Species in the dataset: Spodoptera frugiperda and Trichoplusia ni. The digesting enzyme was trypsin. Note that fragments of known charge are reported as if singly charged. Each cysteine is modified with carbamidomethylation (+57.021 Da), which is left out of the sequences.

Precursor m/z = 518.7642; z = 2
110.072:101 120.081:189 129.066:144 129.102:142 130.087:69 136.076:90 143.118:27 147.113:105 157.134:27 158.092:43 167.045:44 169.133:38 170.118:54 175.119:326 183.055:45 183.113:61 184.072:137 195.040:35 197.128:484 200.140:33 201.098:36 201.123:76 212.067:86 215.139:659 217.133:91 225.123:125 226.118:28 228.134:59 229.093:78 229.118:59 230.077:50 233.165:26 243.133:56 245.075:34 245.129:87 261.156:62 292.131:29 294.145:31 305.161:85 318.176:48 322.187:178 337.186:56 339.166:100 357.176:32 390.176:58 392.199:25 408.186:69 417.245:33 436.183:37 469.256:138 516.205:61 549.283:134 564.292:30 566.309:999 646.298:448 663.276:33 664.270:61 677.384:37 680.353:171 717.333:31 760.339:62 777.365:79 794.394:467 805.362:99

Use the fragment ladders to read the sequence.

Precursor neutral mass is 1035.514 Da (m/z 518.7642, charge state 2+).

The y series is read from the C-terminus and starts from water plus a proton (19.018):
y1 175.119: +156.101 = R
y2 322.187: +147.068 = F
y3 469.256: +147.069 = F
y4 566.309: +97.053 = P
y5 680.353: +114.044 = N
y6 794.394: +114.041 = N
Last y ion to whole peptide (MH+): 242.13 = perhaps E + L/I, or K + N (order unknown)

Take a proton (1.007) as the start and read the b series from the N-terminus:
b2 243.133: +242.126 = perhaps E + L/I, or K + N (order unknown)
b3 357.176: +114.043 = N

Partial sequence: <gap 242.126>NNPFFR.

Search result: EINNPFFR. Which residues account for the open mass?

242.126 = EI (calculated 242.127)
Calculated mass 1035.514 Da; observed 1035.514 Da.

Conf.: confident
Labelled peaks:
| m/z | ion |
|---|---|
| 175.119 | y1 |
| 322.187 | y2 |
| 469.256 | y3 |
| 566.309 | y4 |
| 680.353 | y5 |
| 794.394 | y6 |
| 243.133 | b2 |
| 357.176 | b3 |
| 158.092 | y1-NH3 |
| 305.161 | y2-NH3 |
| 549.283 | y4-NH3 |
| 777.365 | y6-NH3 |
| 225.123 | b2-H2O |
| 339.166 | b3-H2O |
| 215.139 | a2 |
| 200.140 | int(IN-CO) |
| 201.098 | int(NN-CO) |
| 217.133 | int(PF-CO) |
| 228.134 | int(IN) |
| 229.093 | int(NN) |
| 245.129 | int(PF) |
| 392.199 | int(PFF) |
| 120.081 | F immonium |